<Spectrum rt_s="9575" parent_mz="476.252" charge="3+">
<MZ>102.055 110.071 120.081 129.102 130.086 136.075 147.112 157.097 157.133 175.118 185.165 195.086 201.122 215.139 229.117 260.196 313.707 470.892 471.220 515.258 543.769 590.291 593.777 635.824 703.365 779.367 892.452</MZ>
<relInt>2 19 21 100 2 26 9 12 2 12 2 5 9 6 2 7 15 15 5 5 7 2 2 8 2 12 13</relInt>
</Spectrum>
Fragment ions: 110.071 imm. H; 120.081 imm. F; 129.102 a(2); 157.097 b(2); 175.118 y(1); 195.086 int GH; 201.122 int LD-CO; 229.117 int LD; 515.258 y(8)^2; 543.769 y(9)^2; 635.824 y(11)^2; 779.367 y(6); 892.452 y(7)
Call: GVALGHLDLDNFR (secure)
Theoretical neutral mass: 1425.7365 Da | Backbone bonds with an ion: 6 of 12 | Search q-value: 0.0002 | Organism: Pseudomonas putida | Neutral mass: 1425.734 Da

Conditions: Taxonomy: Pseudomonas putida KT2440. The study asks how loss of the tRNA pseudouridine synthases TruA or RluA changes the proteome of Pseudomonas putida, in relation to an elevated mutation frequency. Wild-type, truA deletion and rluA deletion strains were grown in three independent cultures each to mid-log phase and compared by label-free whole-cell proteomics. Experimental condition: strain: PaW85 (KT2440 isogenic); material: whole cells; genotype: rluA deletion; medium: M9 glucose + casamino acids; time: mid-log phase. The digestion used trypsin. Measured on LTQ Orbitrap XL.